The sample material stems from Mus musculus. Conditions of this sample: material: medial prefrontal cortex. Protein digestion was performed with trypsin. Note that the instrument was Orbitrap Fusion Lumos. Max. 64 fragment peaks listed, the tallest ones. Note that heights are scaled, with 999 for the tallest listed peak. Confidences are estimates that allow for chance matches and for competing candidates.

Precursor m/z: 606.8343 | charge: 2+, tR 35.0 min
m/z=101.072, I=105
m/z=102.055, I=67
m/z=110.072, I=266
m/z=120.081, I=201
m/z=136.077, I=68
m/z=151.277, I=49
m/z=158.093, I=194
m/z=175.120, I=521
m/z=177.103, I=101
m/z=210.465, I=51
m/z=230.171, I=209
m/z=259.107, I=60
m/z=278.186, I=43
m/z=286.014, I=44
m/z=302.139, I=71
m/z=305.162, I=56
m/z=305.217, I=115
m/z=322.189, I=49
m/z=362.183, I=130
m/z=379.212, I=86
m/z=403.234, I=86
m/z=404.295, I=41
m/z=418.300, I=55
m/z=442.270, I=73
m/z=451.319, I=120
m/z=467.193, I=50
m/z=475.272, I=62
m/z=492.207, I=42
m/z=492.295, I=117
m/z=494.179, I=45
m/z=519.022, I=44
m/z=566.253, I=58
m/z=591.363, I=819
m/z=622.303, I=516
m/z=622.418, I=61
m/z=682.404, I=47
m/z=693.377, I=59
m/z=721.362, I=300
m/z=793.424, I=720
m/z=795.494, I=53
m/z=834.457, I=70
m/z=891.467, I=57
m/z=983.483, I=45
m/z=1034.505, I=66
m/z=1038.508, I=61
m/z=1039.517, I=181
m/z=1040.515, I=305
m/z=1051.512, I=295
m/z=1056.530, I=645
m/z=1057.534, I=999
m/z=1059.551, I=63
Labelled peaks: 175.12 [y1 +R]; 322.19 [y2 +F]; 379.21 [y3 +G]; 492.30 [y4 +I]; 591.36 [y5 +V]; 793.42 [y7 +SD]; 622.30 [b3 +(tmtpro)-DSD]; 834.46 [b5 +VI]; 158.09 [y1-NH3]; 305.16 [y2-NH3]; 362.18 [y3-NH3]; 475.27 [y4-NH3]; 120.08 [imm. F]; 305.22 [intact tag]
Likeliest peptide: (tmtpro)-DSDVIGFR (confident, 99%)
Modified residues: a TMTpro tag on the N-terminus
Calculated monoisotopic mass: 1211.6471 Da
Cleavages seen: 6 of 7
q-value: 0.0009
Species: Mus musculus